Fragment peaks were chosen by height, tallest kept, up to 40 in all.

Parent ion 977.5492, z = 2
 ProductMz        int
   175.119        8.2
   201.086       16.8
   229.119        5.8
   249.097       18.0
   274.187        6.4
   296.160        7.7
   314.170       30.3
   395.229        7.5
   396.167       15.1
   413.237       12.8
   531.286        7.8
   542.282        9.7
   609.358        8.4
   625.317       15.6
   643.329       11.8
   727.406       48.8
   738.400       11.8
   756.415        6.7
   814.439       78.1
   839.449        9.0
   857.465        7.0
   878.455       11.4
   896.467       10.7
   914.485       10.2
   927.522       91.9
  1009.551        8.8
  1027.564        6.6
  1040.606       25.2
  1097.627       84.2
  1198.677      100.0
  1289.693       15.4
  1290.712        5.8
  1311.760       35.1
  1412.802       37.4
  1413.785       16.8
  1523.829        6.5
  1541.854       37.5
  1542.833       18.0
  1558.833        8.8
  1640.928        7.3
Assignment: EALVETLTGILSPVQEVR
Match probability: 90%
Modifications: none
Chemical formula: C86H148N22O29
Mass error: +2.9 ppm
Backbone bonds with an ion: 14 of 17
Neutral mass: 1953.084 Da
Order not shown by the fragments: E1-A2, P13-V14, Q15-E16
Annotation: y(1) = 175.119 | b(2) = 201.086 | int. VE = 229.119 | y(2) = 274.187 | b(3)-18 = 296.160 | b(3) = 314.170 | b(4)-18 = 395.229 | b(4) = 413.237 | y(4) = 531.286 | b(5) = 542.282 | b(6)-18 = 625.317 | b(6) = 643.329 | y(6) = 727.406 | b(7)-18 = 738.400 | b(7) = 756.415 | y(7) = 814.439 | b(8)-18 = 839.449 | b(8) = 857.465 | b(9)-18 = 896.467 | b(9) = 914.485 | y(8) = 927.522 | b(10)-18 = 1009.551 | b(10) = 1027.564 | y(9) = 1040.606 | y(10) = 1097.627 | y(11) = 1198.677 | y(12) = 1311.760 | y(13) = 1412.802 | y(14)-18 = 1523.829 | y(14) = 1541.854 | y(15) = 1640.928

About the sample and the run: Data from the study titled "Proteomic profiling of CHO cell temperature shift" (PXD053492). Species of origin: Cricetulus griseus. Sample details: strain: CHO-K1 (monoclonal antibody producing); material: cells; medium: SFM-II; treatment: temperature shift to 31 °C. Peptides were generated by digestion with trypsin. Mass spectrometer Orbitrap Eclipse, fragmentation HCD.